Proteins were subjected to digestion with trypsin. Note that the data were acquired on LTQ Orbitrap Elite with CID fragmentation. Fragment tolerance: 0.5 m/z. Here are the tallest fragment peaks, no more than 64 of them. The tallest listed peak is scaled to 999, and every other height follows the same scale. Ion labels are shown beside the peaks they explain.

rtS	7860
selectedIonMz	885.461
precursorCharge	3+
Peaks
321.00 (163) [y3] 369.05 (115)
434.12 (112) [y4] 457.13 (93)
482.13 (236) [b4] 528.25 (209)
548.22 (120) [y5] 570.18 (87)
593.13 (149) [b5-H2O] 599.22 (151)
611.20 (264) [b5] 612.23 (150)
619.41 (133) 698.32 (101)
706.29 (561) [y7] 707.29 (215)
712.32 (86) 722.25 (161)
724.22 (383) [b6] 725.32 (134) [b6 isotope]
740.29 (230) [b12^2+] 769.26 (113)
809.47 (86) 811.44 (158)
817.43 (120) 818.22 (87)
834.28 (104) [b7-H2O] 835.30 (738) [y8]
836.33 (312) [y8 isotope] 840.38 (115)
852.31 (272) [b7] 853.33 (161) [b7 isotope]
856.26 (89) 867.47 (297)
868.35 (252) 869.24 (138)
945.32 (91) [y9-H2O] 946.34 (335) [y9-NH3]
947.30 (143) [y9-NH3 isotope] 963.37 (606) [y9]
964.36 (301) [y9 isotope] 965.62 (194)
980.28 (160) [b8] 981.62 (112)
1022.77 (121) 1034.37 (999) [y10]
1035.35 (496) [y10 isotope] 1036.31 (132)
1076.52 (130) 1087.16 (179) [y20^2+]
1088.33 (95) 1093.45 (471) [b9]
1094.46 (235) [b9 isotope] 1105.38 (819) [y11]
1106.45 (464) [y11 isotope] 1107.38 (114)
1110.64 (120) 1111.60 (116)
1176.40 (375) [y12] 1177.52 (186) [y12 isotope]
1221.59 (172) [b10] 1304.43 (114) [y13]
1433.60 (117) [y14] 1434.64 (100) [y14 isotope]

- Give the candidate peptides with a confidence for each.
  [Gln->pyro-Glu]-QLEKELQQLKEQAAAQESANLSSK (0.99)

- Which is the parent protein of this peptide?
  Alanine--tRNA ligase (alaS, Q8X3W8), residues 741 to 764.

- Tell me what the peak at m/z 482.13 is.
  The signal at m/z 482.13 corresponds to b4, namely the first 4 residues (QLEK), charge 1+.

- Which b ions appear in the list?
  b4, b5, b6, b7, b8, b9, b10 and b12.